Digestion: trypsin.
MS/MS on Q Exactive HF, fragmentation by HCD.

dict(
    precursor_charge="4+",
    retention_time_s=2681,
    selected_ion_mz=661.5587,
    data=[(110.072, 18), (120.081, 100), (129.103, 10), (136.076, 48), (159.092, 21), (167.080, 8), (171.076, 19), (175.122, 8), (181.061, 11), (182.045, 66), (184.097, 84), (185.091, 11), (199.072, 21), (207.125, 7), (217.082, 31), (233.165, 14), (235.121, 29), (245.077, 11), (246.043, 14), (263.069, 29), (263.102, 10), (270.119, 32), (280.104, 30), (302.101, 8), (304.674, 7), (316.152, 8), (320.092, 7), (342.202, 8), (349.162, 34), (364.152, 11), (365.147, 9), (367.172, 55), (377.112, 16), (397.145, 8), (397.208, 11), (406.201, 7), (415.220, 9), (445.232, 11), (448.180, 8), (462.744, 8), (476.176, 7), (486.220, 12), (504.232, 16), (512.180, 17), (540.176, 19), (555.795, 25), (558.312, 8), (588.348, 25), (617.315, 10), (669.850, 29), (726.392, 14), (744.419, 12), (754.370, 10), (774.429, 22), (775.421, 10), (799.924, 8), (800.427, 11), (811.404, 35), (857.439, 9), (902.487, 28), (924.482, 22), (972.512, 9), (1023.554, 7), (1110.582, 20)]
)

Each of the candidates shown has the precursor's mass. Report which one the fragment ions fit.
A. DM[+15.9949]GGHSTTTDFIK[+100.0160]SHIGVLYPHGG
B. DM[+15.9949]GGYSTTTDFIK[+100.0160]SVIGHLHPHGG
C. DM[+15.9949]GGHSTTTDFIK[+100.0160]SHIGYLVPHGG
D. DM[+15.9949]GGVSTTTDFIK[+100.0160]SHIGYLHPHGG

Answer B: DM[+15.9949]GGYSTTTDFIK[+100.0160]SVIGHLHPHGG.

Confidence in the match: very high
Identified fragments: 270.119 is y3, 367.172 is y4, 504.232 is y5, 617.315 is y6, 754.370 is y7, 811.404 is y8, 406.201 is y8++, 924.482 is y9, 462.744 is y9++, 1023.554 is y10, 1110.582 is y11, 555.795 is y11++, 669.850 is y12++, 726.392 is y13++, 799.924 is y14++, 857.439 is y15++, 263.069 is b2, 320.092 is b3, 377.112 is b4, 540.176 is b5, 349.162 is y4-H2O, 199.072 is b2-CH4SO, 476.176 is b5-CH4SO, 512.180 is a5, 207.125 is HP-CO internal, 217.082 is TD internal, 235.121 is HP internal, 263.102 is DF internal, 316.152 is K[+100.0160]S internal, 342.202 is IK[+100.0160] internal, 364.152 is TDF internal, 365.147 is GGYS internal, 397.208 is K[+100.0160]SV-H2O internal, 415.220 is K[+100.0160]SV internal, 445.232 is GHLH internal, 110.072 is imm(H), 120.081 is imm(F), 136.076 is imm(Y), 800.427 is y14++ M+1